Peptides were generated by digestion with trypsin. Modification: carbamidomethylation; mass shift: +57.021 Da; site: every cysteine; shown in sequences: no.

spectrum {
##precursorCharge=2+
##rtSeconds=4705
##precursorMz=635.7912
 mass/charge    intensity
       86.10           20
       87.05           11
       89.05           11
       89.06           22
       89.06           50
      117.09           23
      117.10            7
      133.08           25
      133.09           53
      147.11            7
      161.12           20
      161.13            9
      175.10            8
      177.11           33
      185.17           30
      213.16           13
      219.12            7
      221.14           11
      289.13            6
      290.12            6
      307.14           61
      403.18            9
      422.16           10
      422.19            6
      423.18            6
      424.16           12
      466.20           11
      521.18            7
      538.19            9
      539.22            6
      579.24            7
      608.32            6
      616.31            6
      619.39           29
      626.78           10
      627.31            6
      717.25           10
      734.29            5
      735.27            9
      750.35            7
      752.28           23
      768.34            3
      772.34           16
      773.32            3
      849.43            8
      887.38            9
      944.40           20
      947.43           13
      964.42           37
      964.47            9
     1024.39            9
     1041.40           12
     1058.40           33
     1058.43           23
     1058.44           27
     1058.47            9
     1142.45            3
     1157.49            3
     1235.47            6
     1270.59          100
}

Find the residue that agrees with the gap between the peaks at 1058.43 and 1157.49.
Subtraction gives 99.06, which matches the residue mass of valine (V) (99.07).

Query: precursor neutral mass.
Taking the proton mass 1.00728 off the m/z and then multiplying by 2 gives 1269.568 Da.

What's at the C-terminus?
Residue: lysine (K).

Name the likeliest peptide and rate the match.
LVNGDHNVDCK (firm, 99%)

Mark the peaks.
185.17 is a2; 213.16 is b2; 290.12 is y2-NH3; 307.14 is y2; 424.16 is int. NGDH; 466.20 is int. DHNV; 579.24 is y10 2+; 626.78 is p-H2O 2+; 750.35 is b7; 772.34 is y6; 849.43 is b8; 887.38 is y7; 944.40 is y8; 947.43 is b9-NH3; 1041.40 is y9-NH3; 1058.43 is y9; 1157.49 is y10

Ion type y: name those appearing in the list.
y2, y6, y7, y8, y9 and y10.

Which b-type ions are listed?
b2, b7 and b8.

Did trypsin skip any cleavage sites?
No missed sites.